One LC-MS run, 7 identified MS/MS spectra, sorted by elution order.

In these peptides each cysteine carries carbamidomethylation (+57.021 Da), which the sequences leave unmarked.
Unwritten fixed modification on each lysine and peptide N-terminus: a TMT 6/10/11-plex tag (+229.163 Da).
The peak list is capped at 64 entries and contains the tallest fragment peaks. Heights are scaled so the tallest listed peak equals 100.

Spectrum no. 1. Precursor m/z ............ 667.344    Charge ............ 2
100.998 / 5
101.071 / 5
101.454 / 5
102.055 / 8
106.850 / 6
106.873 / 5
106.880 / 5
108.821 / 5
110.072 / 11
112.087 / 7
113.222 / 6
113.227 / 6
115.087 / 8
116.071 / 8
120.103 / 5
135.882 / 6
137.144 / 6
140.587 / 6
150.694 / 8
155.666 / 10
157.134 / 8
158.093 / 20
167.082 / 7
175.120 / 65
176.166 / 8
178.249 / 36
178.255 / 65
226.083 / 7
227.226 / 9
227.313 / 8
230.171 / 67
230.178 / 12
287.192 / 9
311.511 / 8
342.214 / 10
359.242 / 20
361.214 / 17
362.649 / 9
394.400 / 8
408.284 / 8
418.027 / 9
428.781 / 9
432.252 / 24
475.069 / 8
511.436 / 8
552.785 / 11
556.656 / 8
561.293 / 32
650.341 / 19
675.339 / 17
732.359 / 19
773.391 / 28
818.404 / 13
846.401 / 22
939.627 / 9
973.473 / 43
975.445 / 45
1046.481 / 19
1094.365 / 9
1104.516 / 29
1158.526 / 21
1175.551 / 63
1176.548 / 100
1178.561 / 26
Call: MAENGNEALR
Conf.: 99%
Also possible: -
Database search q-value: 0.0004
Observed mass: 1332.673 Da
Peak annotations:
100.998 / 5 "n/a"
101.071 / 5 "n/a"
101.454 / 5 "n/a"
102.055 / 8 "imm. E"
106.850 / 6 "n/a"
106.873 / 5 "n/a"
106.880 / 5 "n/a"
108.821 / 5 "n/a"
110.072 / 11 "n/a"
112.087 / 7 "imm. R-NH3"
113.222 / 6 "n/a"
113.227 / 6 "n/a"
115.087 / 8 "n/a"
116.071 / 8 "n/a"
120.103 / 5 "n/a"
135.882 / 6 "n/a"
137.144 / 6 "n/a"
140.587 / 6 "n/a"
150.694 / 8 "n/a"
155.666 / 10 "n/a"
157.134 / 8 "n/a"
158.093 / 20 "y1-NH3"
167.082 / 7 "n/a"
175.120 / 65 "y1"
176.166 / 8 "n/a"
178.249 / 36 "n/a"
178.255 / 65 "n/a"
226.083 / 7 "n/a"
227.226 / 9 "n/a"
227.313 / 8 "n/a"
230.171 / 67 "cleaved tag"
230.178 / 12 "n/a"
287.192 / 9 "n/a"
311.511 / 8 "n/a"
342.214 / 10 "y3-NH3"
359.242 / 20 "y3"
361.214 / 17 "b1"
362.649 / 9 "n/a"
394.400 / 8 "n/a"
408.284 / 8 "n/a"
418.027 / 9 "n/a"
428.781 / 9 "n/a"
432.252 / 24 "b2"
475.069 / 8 "n/a"
511.436 / 8 "n/a"
552.785 / 11 "n/a"
556.656 / 8 "n/a"
561.293 / 32 "b3"
650.341 / 19 "n/a"
675.339 / 17 "b4"
732.359 / 19 "b5"
773.391 / 28 "y7"
818.404 / 13 "a6"
846.401 / 22 "b6"
939.627 / 9 "n/a"
973.473 / 43 "y9"
975.445 / 45 "b7"
1046.481 / 19 "b8"
1094.365 / 9 "n/a"
1104.516 / 29 "n/a"
1158.526 / 21 "n/a"
1175.551 / 63 "n/a"
1176.548 / 100 "n/a"
1178.561 / 26 "n/a"

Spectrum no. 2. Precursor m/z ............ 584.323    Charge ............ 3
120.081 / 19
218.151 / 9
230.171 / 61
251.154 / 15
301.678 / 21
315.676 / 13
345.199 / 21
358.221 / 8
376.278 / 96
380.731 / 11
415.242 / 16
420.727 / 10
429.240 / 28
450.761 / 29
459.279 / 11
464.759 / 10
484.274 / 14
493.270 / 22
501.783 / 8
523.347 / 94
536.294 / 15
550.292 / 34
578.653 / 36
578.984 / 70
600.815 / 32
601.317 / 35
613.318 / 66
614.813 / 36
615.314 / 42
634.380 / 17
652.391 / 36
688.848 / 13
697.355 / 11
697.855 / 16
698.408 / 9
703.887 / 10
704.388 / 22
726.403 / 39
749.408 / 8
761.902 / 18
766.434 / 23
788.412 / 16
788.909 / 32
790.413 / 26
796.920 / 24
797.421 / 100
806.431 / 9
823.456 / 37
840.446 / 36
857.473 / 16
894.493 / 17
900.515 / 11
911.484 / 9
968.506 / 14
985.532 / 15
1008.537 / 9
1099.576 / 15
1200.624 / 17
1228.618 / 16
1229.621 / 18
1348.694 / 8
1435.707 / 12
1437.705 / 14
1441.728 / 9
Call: DRELNAGNEFK
Conf.: 99%
Also possible: -
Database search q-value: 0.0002
Observed mass: 1749.947 Da
Peak annotations:
120.081 / 19 "imm. F"
218.151 / 9 "n/a"
230.171 / 61 "cleaved tag"
251.154 / 15 "b2++"
301.678 / 21 "n/a"
315.676 / 13 "b3++"
345.199 / 21 "b1"
358.221 / 8 "n/a"
376.278 / 96 "y1"
380.731 / 11 "n/a"
415.242 / 16 "n/a"
420.727 / 10 "b5-NH3++"
429.240 / 28 "b5++"
450.761 / 29 "n/a"
459.279 / 11 "n/a"
464.759 / 10 "b6++"
484.274 / 14 "b2-NH3"
493.270 / 22 "b7++"
501.783 / 8 "n/a"
523.347 / 94 "y2"
536.294 / 15 "n/a"
550.292 / 34 "b8++"
578.653 / 36 "parent-NH3+++"
578.984 / 70 "parent-NH3+++ M+1"
600.815 / 32 "n/a"
601.317 / 35 "n/a"
613.318 / 66 "b3-NH3"
614.813 / 36 "b9++"
615.314 / 42 "b9++ M+1"
634.380 / 17 "y3-H2O"
652.391 / 36 "y3"
688.848 / 13 "n/a"
697.355 / 11 "n/a"
697.855 / 16 "n/a"
698.408 / 9 "n/a"
703.887 / 10 "y10++"
704.388 / 22 "n/a"
726.403 / 39 "b4-NH3"
749.408 / 8 "y4-NH3"
761.902 / 18 "n/a"
766.434 / 23 "y4"
788.412 / 16 "n/a"
788.909 / 32 "n/a"
790.413 / 26 "n/a"
796.920 / 24 "n/a"
797.421 / 100 "n/a"
806.431 / 9 "y5-NH3"
823.456 / 37 "y5"
840.446 / 36 "b5-NH3"
857.473 / 16 "b5"
894.493 / 17 "y6"
900.515 / 11 "n/a"
911.484 / 9 "b6-NH3"
968.506 / 14 "b7-NH3"
985.532 / 15 "b7"
1008.537 / 9 "y7"
1099.576 / 15 "b8"
1200.624 / 17 "a9"
1228.618 / 16 "b9"
1229.621 / 18 "b9 M+1"
1348.694 / 8 "n/a"
1435.707 / 12 "n/a"
1437.705 / 14 "n/a"
1441.728 / 9 "n/a"

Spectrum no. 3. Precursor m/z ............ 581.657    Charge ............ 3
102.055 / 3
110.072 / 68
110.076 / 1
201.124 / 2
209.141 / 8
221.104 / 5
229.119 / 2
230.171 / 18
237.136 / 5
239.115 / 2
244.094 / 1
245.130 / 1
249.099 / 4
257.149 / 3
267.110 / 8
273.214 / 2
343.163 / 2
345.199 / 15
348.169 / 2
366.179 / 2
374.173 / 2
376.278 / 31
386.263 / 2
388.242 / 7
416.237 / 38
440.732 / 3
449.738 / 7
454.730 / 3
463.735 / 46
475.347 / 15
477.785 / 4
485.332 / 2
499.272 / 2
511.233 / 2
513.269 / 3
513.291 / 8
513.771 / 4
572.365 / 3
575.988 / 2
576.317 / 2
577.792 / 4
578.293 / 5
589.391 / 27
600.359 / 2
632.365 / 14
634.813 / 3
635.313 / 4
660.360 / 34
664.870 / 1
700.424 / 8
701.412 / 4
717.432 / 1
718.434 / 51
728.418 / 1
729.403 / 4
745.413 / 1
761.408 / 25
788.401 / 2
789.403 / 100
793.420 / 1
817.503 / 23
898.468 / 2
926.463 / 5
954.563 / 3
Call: DAPFEHVENVK
Conf.: 99%
Also possible: -
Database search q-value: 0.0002
Observed mass: 1741.949 Da
Peak annotations:
102.055 / 3 "imm. E"
110.072 / 68 "imm. H"
110.076 / 1 "n/a"
201.124 / 2 "internal VE-CO"
209.141 / 8 "internal HV-CO"
221.104 / 5 "n/a"
229.119 / 2 "internal VE"
230.171 / 18 "cleaved tag"
237.136 / 5 "internal HV"
239.115 / 2 "internal EH-CO"
244.094 / 1 "internal EN"
245.130 / 1 "internal PF"
249.099 / 4 "internal EH-H2O"
257.149 / 3 "n/a"
267.110 / 8 "internal EH"
273.214 / 2 "n/a"
343.163 / 2 "internal VEN"
345.199 / 15 "b1"
348.169 / 2 "internal EHV-H2O"
366.179 / 2 "internal EHV"
374.173 / 2 "internal PFE"
376.278 / 31 "y1"
386.263 / 2 "n/a"
388.242 / 7 "a2"
416.237 / 38 "b2"
440.732 / 3 "n/a"
449.738 / 7 "n/a"
454.730 / 3 "b6-H2O++"
463.735 / 46 "b6++"
475.347 / 15 "y2"
477.785 / 4 "y6++"
485.332 / 2 "n/a"
499.272 / 2 "n/a"
511.233 / 2 "internal PFEH"
513.269 / 3 "b7++"
513.291 / 8 "b3"
513.771 / 4 "b7++ M+1"
572.365 / 3 "y3-NH3"
575.988 / 2 "parent-NH3+++"
576.317 / 2 "parent-NH3+++ M+1"
577.792 / 4 "b8++"
578.293 / 5 "b8++ M+1"
589.391 / 27 "y3"
600.359 / 2 "n/a"
632.365 / 14 "a4"
634.813 / 3 "b9++"
635.313 / 4 "n/a"
660.360 / 34 "b4"
664.870 / 1 "n/a"
700.424 / 8 "y4-H2O"
701.412 / 4 "y4-NH3"
717.432 / 1 "n/a"
718.434 / 51 "y4"
728.418 / 1 "n/a"
729.403 / 4 "n/a"
745.413 / 1 "n/a"
761.408 / 25 "a5"
788.401 / 2 "n/a"
789.403 / 100 "b5"
793.420 / 1 "n/a"
817.503 / 23 "y5"
898.468 / 2 "a6"
926.463 / 5 "b6"
954.563 / 3 "y6"

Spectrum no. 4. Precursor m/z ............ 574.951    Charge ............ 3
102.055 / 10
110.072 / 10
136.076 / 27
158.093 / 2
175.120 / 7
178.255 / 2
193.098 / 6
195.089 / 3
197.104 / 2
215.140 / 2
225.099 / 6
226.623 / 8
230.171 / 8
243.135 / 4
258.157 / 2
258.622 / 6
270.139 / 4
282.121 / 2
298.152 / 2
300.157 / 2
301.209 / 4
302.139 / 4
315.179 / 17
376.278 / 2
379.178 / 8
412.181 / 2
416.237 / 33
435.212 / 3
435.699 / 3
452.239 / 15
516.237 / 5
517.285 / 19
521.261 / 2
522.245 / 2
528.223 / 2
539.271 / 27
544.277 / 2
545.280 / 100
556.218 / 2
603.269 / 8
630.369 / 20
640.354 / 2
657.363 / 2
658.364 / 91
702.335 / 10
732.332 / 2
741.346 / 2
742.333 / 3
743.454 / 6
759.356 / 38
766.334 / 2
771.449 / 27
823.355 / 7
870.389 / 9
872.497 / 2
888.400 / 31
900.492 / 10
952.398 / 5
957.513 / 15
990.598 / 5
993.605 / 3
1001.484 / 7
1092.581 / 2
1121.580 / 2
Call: ADELLEGYSHGM(ox)R
Conf.: 99%
Also possible: -
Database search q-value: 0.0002
Observed mass: 1721.831 Da
Peak annotations:
102.055 / 10 "imm. E"
110.072 / 10 "imm. H"
136.076 / 27 "imm. Y"
158.093 / 2 "y1-NH3"
175.120 / 7 "y1"
178.255 / 2 "n/a"
193.098 / 6 "n/a"
195.089 / 3 "internal HG"
197.104 / 2 "internal SH-CO"
215.140 / 2 "internal EL-CO"
225.099 / 6 "internal SH"
226.623 / 8 "y4-CH4SO++"
230.171 / 8 "cleaved tag"
243.135 / 4 "internal EL"
258.157 / 2 "y2-CH4SO"
258.622 / 6 "y4++"
270.139 / 4 "y5-CH4SO++"
282.121 / 2 "internal SHG"
298.152 / 2 "n/a"
300.157 / 2 "internal LEG"
301.209 / 4 "b1"
302.139 / 4 "y5++"
315.179 / 17 "y3-CH4SO"
376.278 / 2 "n/a"
379.178 / 8 "y3"
412.181 / 2 "y7++"
416.237 / 33 "b2"
435.212 / 3 "n/a"
435.699 / 3 "n/a"
452.239 / 15 "y4-CH4SO"
516.237 / 5 "y4"
517.285 / 19 "a3"
521.261 / 2 "n/a"
522.245 / 2 "n/a"
528.223 / 2 "n/a"
539.271 / 27 "y5-CH4SO"
544.277 / 2 "n/a"
545.280 / 100 "b3"
556.218 / 2 "n/a"
603.269 / 8 "y5"
630.369 / 20 "a4"
640.354 / 2 "b4-H2O"
657.363 / 2 "n/a"
658.364 / 91 "b4"
702.335 / 10 "y6-CH4SO"
732.332 / 2 "n/a"
741.346 / 2 "n/a"
742.333 / 3 "n/a"
743.454 / 6 "a5"
759.356 / 38 "y7-CH4SO"
766.334 / 2 "y6"
771.449 / 27 "b5"
823.355 / 7 "y7"
870.389 / 9 "n/a"
872.497 / 2 "a6"
888.400 / 31 "y8-CH4SO"
900.492 / 10 "b6"
952.398 / 5 "y8"
957.513 / 15 "b7"
990.598 / 5 "n/a"
993.605 / 3 "n/a"
1001.484 / 7 "y9-CH4SO"
1092.581 / 2 "n/a"
1121.580 / 2 "n/a"

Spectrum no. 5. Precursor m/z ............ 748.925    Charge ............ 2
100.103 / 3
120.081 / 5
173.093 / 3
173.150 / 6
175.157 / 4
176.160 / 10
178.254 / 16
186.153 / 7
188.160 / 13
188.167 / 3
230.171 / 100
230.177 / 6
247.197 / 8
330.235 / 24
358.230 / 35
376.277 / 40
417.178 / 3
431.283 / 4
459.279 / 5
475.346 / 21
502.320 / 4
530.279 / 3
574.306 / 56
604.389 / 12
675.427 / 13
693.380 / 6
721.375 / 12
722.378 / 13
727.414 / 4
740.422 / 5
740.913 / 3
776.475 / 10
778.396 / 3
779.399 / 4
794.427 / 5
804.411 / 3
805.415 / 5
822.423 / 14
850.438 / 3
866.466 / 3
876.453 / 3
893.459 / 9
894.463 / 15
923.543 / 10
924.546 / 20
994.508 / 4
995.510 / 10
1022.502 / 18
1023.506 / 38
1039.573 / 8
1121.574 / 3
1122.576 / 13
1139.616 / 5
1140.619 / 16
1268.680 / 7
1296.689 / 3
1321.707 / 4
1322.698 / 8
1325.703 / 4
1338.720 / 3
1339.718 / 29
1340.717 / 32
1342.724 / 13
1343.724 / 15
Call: QTDFTAEVK
Conf.: 99%
Also possible: -
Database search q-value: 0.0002
Observed mass: 1495.835 Da
Peak annotations:
100.103 / 3 "n/a"
120.081 / 5 "imm. F"
173.093 / 3 "internal TA"
173.150 / 6 "n/a"
175.157 / 4 "n/a"
176.160 / 10 "n/a"
178.254 / 16 "n/a"
186.153 / 7 "n/a"
188.160 / 13 "n/a"
188.167 / 3 "n/a"
230.171 / 100 "cleaved tag"
230.177 / 6 "n/a"
247.197 / 8 "n/a"
330.235 / 24 "a1"
358.230 / 35 "b1"
376.277 / 40 "y1"
417.178 / 3 "n/a"
431.283 / 4 "a2"
459.279 / 5 "b2"
475.346 / 21 "y2"
502.320 / 4 "n/a"
530.279 / 3 "n/a"
574.306 / 56 "b3"
604.389 / 12 "y3"
675.427 / 13 "y4"
693.380 / 6 "a4"
721.375 / 12 "b4"
722.378 / 13 "n/a"
727.414 / 4 "n/a"
740.422 / 5 "n/a"
740.913 / 3 "n/a"
776.475 / 10 "y5"
778.396 / 3 "n/a"
779.399 / 4 "n/a"
794.427 / 5 "a5"
804.411 / 3 "b5-H2O"
805.415 / 5 "n/a"
822.423 / 14 "b5"
850.438 / 3 "n/a"
866.466 / 3 "n/a"
876.453 / 3 "n/a"
893.459 / 9 "b6"
894.463 / 15 "n/a"
923.543 / 10 "y6"
924.546 / 20 "n/a"
994.508 / 4 "a7"
995.510 / 10 "n/a"
1022.502 / 18 "b7"
1023.506 / 38 "n/a"
1039.573 / 8 "n/a"
1121.574 / 3 "b8"
1122.576 / 13 "n/a"
1139.616 / 5 "y8"
1140.619 / 16 "n/a"
1268.680 / 7 "n/a"
1296.689 / 3 "n/a"
1321.707 / 4 "n/a"
1322.698 / 8 "n/a"
1325.703 / 4 "n/a"
1338.720 / 3 "n/a"
1339.718 / 29 "n/a"
1340.717 / 32 "n/a"
1342.724 / 13 "n/a"
1343.724 / 15 "n/a"

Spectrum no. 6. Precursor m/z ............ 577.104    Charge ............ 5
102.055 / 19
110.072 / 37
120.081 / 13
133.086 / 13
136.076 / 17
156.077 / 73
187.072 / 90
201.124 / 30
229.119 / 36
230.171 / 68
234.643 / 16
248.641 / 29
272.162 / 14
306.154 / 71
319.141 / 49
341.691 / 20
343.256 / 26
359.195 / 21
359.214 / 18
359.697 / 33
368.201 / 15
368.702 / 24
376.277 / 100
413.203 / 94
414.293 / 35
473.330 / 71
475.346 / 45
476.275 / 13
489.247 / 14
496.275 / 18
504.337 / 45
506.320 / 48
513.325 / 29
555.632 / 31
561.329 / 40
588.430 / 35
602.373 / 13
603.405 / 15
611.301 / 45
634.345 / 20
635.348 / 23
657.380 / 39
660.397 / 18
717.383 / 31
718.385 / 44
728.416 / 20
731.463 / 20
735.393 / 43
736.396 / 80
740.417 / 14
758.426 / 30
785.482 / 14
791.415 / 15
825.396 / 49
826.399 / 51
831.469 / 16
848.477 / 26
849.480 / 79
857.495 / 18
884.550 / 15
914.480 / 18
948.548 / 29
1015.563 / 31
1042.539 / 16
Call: LAM(ox)VEGDTQNGSVM(ox)SGQIAGAVQK
Conf.: 90%
Also possible: -
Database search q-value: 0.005
Observed mass: 2880.484 Da
Peak annotations:
102.055 / 19 "imm. E"
110.072 / 37 "n/a"
120.081 / 13 "n/a"
133.086 / 13 "n/a"
136.076 / 17 "n/a"
156.077 / 73 "n/a"
187.072 / 90 "n/a"
201.124 / 30 "n/a"
229.119 / 36 "n/a"
230.171 / 68 "cleaved tag"
234.643 / 16 "n/a"
248.641 / 29 "n/a"
272.162 / 14 "n/a"
306.154 / 71 "n/a"
319.141 / 49 "n/a"
341.691 / 20 "n/a"
343.256 / 26 "b1"
359.195 / 21 "n/a"
359.214 / 18 "n/a"
359.697 / 33 "n/a"
368.201 / 15 "n/a"
368.702 / 24 "n/a"
376.277 / 100 "y1"
413.203 / 94 "n/a"
414.293 / 35 "b2"
473.330 / 71 "n/a"
475.346 / 45 "n/a"
476.275 / 13 "n/a"
489.247 / 14 "n/a"
496.275 / 18 "n/a"
504.337 / 45 "y2"
506.320 / 48 "n/a"
513.325 / 29 "n/a"
555.632 / 31 "n/a"
561.329 / 40 "b3"
588.430 / 35 "n/a"
602.373 / 13 "n/a"
603.405 / 15 "y3"
611.301 / 45 "n/a"
634.345 / 20 "n/a"
635.348 / 23 "n/a"
657.380 / 39 "n/a"
660.397 / 18 "b4"
717.383 / 31 "n/a"
718.385 / 44 "n/a"
728.416 / 20 "n/a"
731.463 / 20 "y5"
735.393 / 43 "n/a"
736.396 / 80 "n/a"
740.417 / 14 "n/a"
758.426 / 30 "n/a"
785.482 / 14 "y6-NH3"
791.415 / 15 "n/a"
825.396 / 49 "n/a"
826.399 / 51 "n/a"
831.469 / 16 "n/a"
848.477 / 26 "n/a"
849.480 / 79 "n/a"
857.495 / 18 "n/a"
884.550 / 15 "n/a"
914.480 / 18 "n/a"
948.548 / 29 "n/a"
1015.563 / 31 "n/a"
1042.539 / 16 "n/a"
Further peaks fit a co-eluting peptide: EGLQAGEQVIVK (3+, m/z 577.02): y2 475.35, y3 588.43, b4 657.38, b5 728.42, b7 914.48, b8 1042.54

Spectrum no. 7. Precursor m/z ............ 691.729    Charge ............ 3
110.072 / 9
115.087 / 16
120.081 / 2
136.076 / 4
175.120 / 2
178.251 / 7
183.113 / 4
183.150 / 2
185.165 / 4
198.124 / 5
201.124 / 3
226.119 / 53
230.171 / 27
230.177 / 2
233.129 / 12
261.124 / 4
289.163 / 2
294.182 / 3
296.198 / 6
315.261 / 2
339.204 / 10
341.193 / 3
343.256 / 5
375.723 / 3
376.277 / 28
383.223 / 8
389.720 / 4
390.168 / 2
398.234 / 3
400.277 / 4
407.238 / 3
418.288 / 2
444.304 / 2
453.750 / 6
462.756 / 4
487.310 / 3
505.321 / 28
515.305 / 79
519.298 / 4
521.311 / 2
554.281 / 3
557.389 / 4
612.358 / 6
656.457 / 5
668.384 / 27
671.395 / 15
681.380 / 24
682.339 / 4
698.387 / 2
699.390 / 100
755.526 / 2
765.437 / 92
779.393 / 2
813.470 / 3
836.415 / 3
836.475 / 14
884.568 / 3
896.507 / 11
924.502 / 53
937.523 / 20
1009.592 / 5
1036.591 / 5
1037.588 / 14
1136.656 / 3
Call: LGDPSPQLVTAPYEK
Conf.: 99%
Also possible: -
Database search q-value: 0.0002
Observed mass: 2072.165 Da
Peak annotations:
110.072 / 9 "n/a"
115.087 / 16 "n/a"
120.081 / 2 "n/a"
136.076 / 4 "imm. Y"
175.120 / 2 "n/a"
178.251 / 7 "n/a"
183.113 / 4 "internal VT-H2O"
183.150 / 2 "n/a"
185.165 / 4 "n/a"
198.124 / 5 "internal PQ-CO"
201.124 / 3 "internal VT"
226.119 / 53 "internal PQ"
230.171 / 27 "cleaved tag"
230.177 / 2 "n/a"
233.129 / 12 "internal PY-CO"
261.124 / 4 "internal PY"
289.163 / 2 "n/a"
294.182 / 3 "n/a"
296.198 / 6 "n/a"
315.261 / 2 "a1"
339.204 / 10 "internal PQL"
341.193 / 3 "n/a"
343.256 / 5 "b1"
375.723 / 3 "n/a"
376.277 / 28 "y1"
383.223 / 8 "y4++"
389.720 / 4 "n/a"
390.168 / 2 "internal PYE"
398.234 / 3 "n/a"
400.277 / 4 "b2"
407.238 / 3 "n/a"
418.288 / 2 "n/a"
444.304 / 2 "n/a"
453.750 / 6 "n/a"
462.756 / 4 "n/a"
487.310 / 3 "a3"
505.321 / 28 "y2"
515.305 / 79 "b3"
519.298 / 4 "n/a"
521.311 / 2 "n/a"
554.281 / 3 "n/a"
557.389 / 4 "n/a"
612.358 / 6 "b4"
656.457 / 5 "n/a"
668.384 / 27 "y3"
671.395 / 15 "a5"
681.380 / 24 "b5-H2O"
682.339 / 4 "n/a"
698.387 / 2 "n/a"
699.390 / 100 "b5"
755.526 / 2 "n/a"
765.437 / 92 "y4"
779.393 / 2 "n/a"
813.470 / 3 "n/a"
836.415 / 3 "n/a"
836.475 / 14 "y5"
884.568 / 3 "n/a"
896.507 / 11 "a7"
924.502 / 53 "b7"
937.523 / 20 "y6"
1009.592 / 5 "a8"
1036.591 / 5 "y7"
1037.588 / 14 "b8"
1136.656 / 3 "b9"

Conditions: Sample: Desulfitobacterium hafniense DCB-2. The sample: strain: DCB-2; material: cells; extract: OFF-Gel peptide fraction; fraction: 02. Protease used: trypsin. Peptides were fragmented with HCD and the spectra were recorded on Orbitrap Fusion Lumos.